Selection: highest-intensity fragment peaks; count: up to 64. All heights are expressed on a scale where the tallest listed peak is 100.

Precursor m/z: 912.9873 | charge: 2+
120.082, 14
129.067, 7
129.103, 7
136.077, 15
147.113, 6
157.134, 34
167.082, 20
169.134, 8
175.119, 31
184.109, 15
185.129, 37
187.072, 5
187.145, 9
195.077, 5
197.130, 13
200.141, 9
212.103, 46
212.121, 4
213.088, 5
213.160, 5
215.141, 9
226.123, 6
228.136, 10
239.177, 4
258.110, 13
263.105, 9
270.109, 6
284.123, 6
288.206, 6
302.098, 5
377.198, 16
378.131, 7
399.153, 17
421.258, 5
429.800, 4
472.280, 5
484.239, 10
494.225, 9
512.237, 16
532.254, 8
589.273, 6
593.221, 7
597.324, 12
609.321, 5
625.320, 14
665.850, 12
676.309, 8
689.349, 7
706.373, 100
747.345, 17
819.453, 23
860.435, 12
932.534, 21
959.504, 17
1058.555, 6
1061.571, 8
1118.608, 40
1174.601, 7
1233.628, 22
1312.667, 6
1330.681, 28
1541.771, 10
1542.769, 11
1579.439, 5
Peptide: AIVPNPN(deam)GELLPGMFVR 0.99
Modifications: deamidation on N7
Formula: C83H133N21O23S
Monoisotopic mass: 1823.9604 Da
Matched intensity: 65%
Cleavages seen: 12 of 16
Protein match: Multidrug efflux protein (acrA, B4EU70)
Residues: 278-294
Taxon: Proteus mirabilis
Precursor neutral mass: 1823.960 Da
Order not fixed by the main ion series: A1-I2, P4-N5, G13-M14, F15-V16
Peaks accounted for: 120.082 -> imm. F, 157.134 -> a2, 169.134 -> VP-CO internal, 175.119 -> y1, 184.109 -> PN-CO internal, 185.129 -> b2, 187.072 -> GE internal, 197.130 -> VP internal, 212.103 -> PN internal, 213.088 -> PN(deam) internal, 213.160 -> IV internal, 270.109 -> PN(deam)G internal, 302.098 -> N(deam)GE internal, 399.153 -> PN(deam)GE internal, 421.258 -> y3, 512.237 -> PN(deam)GEL internal, 609.321 -> y5, 625.320 -> PN(deam)GELL internal, 665.850 -> y12 2+, 689.349 -> b7-H2O, 706.373 -> y6, 819.453 -> y7, 932.534 -> y8, 1061.571 -> y9, 1118.608 -> y10, 1233.628 -> y11, 1312.667 -> y12-H2O, 1330.681 -> y12, 1541.771 -> y14, 1542.769 -> y14 M+1

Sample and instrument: Species in the dataset: Candida albicans and Proteus mirabilis HI4320. Sample conditions: strain: HI4320; medium: KBM cell culture medium; treatment: none (unconditioned medium); time: 5 h. Peptides were produced with trypsin as the protease. Analysis was carried out on Q Exactive HF.